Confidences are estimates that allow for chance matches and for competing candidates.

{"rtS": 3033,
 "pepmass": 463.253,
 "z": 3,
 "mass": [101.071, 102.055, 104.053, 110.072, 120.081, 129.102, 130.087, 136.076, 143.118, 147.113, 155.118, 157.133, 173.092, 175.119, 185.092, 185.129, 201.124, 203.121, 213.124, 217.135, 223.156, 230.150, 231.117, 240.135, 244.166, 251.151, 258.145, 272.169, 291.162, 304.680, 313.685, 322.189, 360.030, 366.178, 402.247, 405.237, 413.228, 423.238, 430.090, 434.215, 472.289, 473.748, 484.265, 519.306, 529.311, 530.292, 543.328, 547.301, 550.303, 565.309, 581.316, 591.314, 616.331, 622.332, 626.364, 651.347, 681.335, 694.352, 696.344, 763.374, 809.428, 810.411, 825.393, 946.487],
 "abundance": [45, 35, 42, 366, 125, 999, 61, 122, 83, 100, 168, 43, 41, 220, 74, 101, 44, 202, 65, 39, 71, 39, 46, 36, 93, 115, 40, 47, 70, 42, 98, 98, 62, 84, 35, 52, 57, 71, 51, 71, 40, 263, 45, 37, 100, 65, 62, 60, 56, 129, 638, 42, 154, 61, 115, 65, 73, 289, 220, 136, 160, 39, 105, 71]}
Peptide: [Carbamidomethyl]-VTAIHIDPATHR
ID confidence: 85%
Next best: something unlisted (confidence 15%)
Modified residues: carbamidomethylation on the N-terminus
Elemental formula: C60H98N20O18
Calculated mass: 1386.7368 Da
Matched intensity: 56%
Backbone bonds with an ion: 10 of 11
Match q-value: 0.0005
Protein's organism: Homo sapiens
Precursor neutral mass: 1386.737 Da
Order not fixed by the main ion series: T10-H11
Assignments:
110.072,immonium H
129.102,a(1)
157.133,int AI-28
173.092,int TA
175.119,y(1)
185.129,int AI
223.156,int IH-28
230.150,a(2)
240.135,b(2)-18
251.151,int IH
258.145,b(2)
291.162,y(5)^2+
322.189,int AIH
366.178,int HID
413.228,y(3)
423.238,int TAIH
473.748,y(8)^2+
484.265,y(4)
530.292,y(9)^2+
581.316,y(5)
616.331,y(11)^2+
696.344,y(6)
809.428,y(7)
946.487,y(8)

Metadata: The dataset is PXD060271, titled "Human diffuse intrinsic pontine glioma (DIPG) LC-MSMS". Sample species: Homo sapiens. The peptides come from proteins digested with trypsin. The instrument was Q Exactive HF, and the fragmentation method was HCD.